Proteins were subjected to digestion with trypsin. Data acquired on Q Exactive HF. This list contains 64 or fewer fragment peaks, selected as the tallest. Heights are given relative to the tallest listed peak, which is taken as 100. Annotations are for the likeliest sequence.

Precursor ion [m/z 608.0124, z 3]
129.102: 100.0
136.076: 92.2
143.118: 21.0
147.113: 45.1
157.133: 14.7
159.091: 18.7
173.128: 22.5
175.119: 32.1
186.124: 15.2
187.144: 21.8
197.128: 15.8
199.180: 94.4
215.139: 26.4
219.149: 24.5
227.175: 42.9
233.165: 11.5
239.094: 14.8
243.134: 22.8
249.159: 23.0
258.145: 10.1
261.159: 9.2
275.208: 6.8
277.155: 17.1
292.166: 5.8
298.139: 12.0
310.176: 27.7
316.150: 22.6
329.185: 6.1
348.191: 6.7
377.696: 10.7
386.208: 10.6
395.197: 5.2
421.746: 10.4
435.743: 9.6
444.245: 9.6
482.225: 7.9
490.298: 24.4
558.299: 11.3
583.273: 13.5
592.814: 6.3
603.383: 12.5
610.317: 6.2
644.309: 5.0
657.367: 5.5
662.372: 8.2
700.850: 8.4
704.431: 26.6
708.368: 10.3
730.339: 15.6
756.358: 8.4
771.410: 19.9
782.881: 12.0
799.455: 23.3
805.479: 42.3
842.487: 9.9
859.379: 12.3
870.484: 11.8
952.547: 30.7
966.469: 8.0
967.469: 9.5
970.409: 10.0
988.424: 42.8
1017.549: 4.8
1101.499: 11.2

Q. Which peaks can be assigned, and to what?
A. 175.119 y1 | 298.139 int. TDV-H2O | 316.150 int. TDV | 329.185 b6²⁺ | 348.191 int. VFT | 377.696 b7-NH3²⁺ | 386.208 b7²⁺ | 435.743 b8²⁺ | 490.298 y4 | 558.299 b5 | 603.383 y5 | 657.367 b6 | 704.431 y6 | 771.410 b7 | 805.479 y7 | 842.487 a8 | 870.484 b8 | 952.547 y8 | 1017.549 b9

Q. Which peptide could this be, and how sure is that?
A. RKGTDVNVFTTILTTR (99%)

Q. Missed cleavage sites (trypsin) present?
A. After R1 and K2; 2 in total.

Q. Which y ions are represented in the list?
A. y1, y4, y5, y6, y7 and y8.